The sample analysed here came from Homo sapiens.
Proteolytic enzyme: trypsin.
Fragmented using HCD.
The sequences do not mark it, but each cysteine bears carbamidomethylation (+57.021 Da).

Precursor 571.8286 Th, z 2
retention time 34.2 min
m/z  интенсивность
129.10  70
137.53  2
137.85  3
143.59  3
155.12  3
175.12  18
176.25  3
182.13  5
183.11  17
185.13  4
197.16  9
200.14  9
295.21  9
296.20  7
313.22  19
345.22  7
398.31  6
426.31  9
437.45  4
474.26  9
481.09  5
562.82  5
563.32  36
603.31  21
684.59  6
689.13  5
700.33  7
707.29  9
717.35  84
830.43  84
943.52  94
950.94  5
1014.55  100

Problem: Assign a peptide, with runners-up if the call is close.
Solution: KALLNEEVAR
Estimated probability: 0.99

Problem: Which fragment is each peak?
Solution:
mz,ion
175.12,y(1)
345.22,y(3)
474.26,y(4)
603.31,y(5)
717.35,y(6)
830.43,y(7)
943.52,y(8)
1014.55,y(9)
200.14,b(2)
313.22,b(3)
426.31,b(4)
700.33,y(6)-NH3
182.13,b(2)-H2O
183.11,b(2)-NH3
295.21,b(3)-H2O
296.20,b(3)-NH3
398.31,a(4)
562.82,parent-H2O(2+)
563.32,parent-NH3(2+)
185.13,int. AL